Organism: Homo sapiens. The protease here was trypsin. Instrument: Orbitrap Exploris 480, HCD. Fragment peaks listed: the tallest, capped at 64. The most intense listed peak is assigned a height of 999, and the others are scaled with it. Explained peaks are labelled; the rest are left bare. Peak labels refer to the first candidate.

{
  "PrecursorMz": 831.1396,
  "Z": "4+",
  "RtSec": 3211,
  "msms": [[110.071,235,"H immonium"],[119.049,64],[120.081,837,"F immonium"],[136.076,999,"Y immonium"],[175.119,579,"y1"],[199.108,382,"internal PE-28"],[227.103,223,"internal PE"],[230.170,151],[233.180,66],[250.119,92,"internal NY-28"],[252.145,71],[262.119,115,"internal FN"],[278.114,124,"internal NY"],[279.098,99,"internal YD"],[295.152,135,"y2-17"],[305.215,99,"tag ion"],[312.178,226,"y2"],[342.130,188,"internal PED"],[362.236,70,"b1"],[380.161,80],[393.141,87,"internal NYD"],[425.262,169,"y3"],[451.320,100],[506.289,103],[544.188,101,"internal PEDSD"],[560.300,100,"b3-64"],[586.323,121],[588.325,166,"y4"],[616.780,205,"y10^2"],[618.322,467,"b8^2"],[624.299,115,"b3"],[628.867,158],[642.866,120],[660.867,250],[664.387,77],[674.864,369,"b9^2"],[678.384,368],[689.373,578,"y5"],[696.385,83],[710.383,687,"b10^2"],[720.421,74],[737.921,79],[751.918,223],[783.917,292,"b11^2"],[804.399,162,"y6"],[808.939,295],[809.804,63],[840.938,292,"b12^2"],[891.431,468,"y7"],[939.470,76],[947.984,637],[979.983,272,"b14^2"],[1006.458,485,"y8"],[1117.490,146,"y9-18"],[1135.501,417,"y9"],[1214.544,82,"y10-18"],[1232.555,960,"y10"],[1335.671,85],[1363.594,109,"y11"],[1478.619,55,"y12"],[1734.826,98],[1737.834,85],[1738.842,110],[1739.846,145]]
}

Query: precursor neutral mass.
3320.529 Da, found by subtracting 1.00728 from the m/z and multiplying the difference by 4.

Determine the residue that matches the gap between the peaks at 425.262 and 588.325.
The separation is 163.063, consistent with tyrosine (Y) at residue mass 163.063.

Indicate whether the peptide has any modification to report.
Yes. The peptide carries the following: a TMTpro tag on the N-terminus and oxidation on M2.

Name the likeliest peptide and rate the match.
{"(+304.21)-GM(+15.99)DIERVNIAFNYDMPEDSDTYLHR": "very strong"}

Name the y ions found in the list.
y1, y2, y3, y4, y5, y6, y7, y8, y9, y10, y11 and y12.

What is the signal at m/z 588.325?
m/z 588.325 is assigned as y4, that is, the last 4 residues (YLHR), charge 1+.